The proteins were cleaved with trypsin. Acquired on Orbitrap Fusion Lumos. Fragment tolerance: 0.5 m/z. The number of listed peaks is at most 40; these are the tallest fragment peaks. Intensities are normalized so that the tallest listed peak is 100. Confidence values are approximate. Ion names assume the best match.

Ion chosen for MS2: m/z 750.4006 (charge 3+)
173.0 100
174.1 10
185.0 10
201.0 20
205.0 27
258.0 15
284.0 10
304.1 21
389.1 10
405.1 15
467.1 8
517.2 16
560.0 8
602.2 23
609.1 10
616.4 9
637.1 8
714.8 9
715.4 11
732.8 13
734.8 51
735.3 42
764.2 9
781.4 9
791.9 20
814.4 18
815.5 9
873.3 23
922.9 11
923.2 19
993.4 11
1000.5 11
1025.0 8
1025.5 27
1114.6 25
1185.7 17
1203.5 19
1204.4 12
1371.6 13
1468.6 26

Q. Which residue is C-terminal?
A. Lysine (K).

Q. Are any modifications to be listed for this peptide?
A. Yes. What should be reported: oxidation on M4.

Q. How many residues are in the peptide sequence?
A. Number of residues: 21.

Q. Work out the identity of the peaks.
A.
- a2, 173.0
- b2, 201.0
- b3, 258.0
- y3, 389.1
- b4, 405.1
- y4, 517.2
- y5, 616.4
- y6, 715.4
- y14++, 734.8
- b7-NH3, 764.2
- y15++, 791.9
- y7, 814.4
- y7 isotope, 815.5
- y16++, 873.3
- y17++, 923.2
- y9, 1000.5
- y19++, 1025.5
- y10, 1114.6
- y11, 1185.7
- y13, 1371.6
- y14, 1468.6

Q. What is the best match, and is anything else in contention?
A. TVGM(ox)VYNPGEANSVVVVKELK (confidence 99%)

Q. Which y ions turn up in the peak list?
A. y3, y4, y5, y6, y7, y9, y10, y11, y13, y14, y15, y16, y17 and y19.

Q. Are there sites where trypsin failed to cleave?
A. The count is 1, after K18.